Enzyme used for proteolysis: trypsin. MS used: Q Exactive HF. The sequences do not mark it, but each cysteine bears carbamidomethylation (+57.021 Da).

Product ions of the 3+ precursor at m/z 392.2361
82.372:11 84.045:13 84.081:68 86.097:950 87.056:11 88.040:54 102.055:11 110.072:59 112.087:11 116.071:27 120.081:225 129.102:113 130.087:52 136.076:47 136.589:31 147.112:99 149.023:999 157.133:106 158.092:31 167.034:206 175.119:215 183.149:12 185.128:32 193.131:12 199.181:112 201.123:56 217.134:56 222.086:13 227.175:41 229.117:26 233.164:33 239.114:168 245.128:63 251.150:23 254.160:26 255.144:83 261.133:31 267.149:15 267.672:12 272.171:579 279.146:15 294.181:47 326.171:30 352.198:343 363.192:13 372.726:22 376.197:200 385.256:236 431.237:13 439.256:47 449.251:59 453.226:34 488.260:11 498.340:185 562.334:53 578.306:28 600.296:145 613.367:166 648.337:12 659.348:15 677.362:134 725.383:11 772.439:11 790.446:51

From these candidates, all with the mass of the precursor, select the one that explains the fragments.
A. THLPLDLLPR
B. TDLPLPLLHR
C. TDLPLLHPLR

Final answer: A, THLPLDLLPR.

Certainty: almost certain
Peak identities:
mz,ion
175.119,y1
272.171,y2
136.589,y2^2
385.256,y3
193.131,y3^2
498.340,y4
613.367,y5
239.114,b2
352.198,b3
449.251,b4
562.334,b5
677.362,b6
790.446,b7
158.092,y1-NH3
254.160,y2-H2O
255.144,y2-NH3
431.237,b4-H2O
659.348,b6-H2O
772.439,b7-H2O
199.181,LL-CO internal
201.123,LD-CO internal
227.175,LL internal
229.117,LD internal
251.150,HL internal
326.171,PLD internal
439.256,LPLD internal
86.097,imm(L/I)
88.040,imm(D)
110.072,imm(H)
112.087,imm(R-NH3)